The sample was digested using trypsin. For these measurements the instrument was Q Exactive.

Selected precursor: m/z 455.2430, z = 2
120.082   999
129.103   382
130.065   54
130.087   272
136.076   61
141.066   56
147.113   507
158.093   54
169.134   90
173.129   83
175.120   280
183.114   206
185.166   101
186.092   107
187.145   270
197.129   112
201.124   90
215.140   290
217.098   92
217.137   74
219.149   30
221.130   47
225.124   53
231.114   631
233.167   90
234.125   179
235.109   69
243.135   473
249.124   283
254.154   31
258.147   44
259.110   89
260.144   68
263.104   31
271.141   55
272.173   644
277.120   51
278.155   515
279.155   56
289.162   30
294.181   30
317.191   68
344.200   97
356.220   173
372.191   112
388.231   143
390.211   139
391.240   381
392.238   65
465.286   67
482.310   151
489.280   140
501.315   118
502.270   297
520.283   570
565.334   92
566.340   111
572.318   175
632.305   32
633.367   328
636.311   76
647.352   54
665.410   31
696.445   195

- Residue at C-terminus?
  Residue: lysine (K).

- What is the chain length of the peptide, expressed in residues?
  7 amino acid residues.

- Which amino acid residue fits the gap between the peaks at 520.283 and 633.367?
  The residue matching the gap of 113.084 is leucine or isoleucine (L/I), residue mass 113.084.

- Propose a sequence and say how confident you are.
    EFIELMK, 98%

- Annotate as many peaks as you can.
  120.082 Imm-F
129.103 y1-H2O
130.087 y1-NH3
147.113 y1
249.124 a2
259.110 b2-H2O
260.144 y2-H2O
277.120 b2
278.155 y2
317.191 y5 2+
356.220 IEL internal
372.191 b3-H2O
391.240 y3
502.270 y4-H2O
520.283 y4
633.367 y5

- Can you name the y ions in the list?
  y1, y2, y3, y4 and y5.

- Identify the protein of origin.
  Carbamoyl phosphate synthase small chain, chloroplastic (CARA, Q9LVW7), residues 418 to 424; the same sequence is also encoded elsewhere (other genes: 2).

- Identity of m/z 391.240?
  The ion y3 gives the peak at m/z 391.240; it corresponds to the last 3 residues (LMK), charge 1+.

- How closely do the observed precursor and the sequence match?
  A theoretical m/z of 455.2411 puts the error at +4.1 ppm.